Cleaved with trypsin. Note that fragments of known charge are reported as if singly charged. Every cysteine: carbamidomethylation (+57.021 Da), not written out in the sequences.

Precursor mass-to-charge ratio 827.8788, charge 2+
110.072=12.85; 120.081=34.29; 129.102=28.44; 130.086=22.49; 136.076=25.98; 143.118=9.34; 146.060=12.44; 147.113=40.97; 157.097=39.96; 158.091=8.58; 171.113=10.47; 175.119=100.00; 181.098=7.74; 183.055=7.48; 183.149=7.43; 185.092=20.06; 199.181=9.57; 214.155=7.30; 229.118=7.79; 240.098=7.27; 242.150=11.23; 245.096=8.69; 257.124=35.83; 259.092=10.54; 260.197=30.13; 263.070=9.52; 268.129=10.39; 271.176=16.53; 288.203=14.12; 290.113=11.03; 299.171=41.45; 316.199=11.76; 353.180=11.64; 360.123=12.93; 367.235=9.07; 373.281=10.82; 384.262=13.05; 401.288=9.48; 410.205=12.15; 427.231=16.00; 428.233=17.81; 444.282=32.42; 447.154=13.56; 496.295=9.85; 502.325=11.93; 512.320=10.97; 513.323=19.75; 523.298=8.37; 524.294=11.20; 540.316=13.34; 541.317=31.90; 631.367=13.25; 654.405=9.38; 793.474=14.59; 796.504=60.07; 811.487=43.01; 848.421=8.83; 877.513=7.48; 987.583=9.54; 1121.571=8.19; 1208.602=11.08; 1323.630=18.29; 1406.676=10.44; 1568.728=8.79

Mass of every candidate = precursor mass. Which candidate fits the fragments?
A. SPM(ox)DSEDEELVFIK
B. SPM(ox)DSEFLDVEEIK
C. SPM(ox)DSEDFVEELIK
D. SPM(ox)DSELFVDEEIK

C. Ion matches (b and y): 8 for A, 7 for B, 10 for C and 7 for D.

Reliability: 99%
Ions assigned: 120.081: immonium F, 129.102: y(1)-H2O, 130.086: y(1)-NH3, 147.113: y(1), 157.097: a(2), 185.092: b(2), 260.197: y(2), 268.129: b(3)-CH4SO, 360.123: int(PM(ox)D), 373.281: y(3), 447.154: b(4), 502.325: y(4), 631.367: y(5), 1121.571: y(9), 1208.602: y(10), 1323.630: y(11), 1406.676: y(12)-CH4SO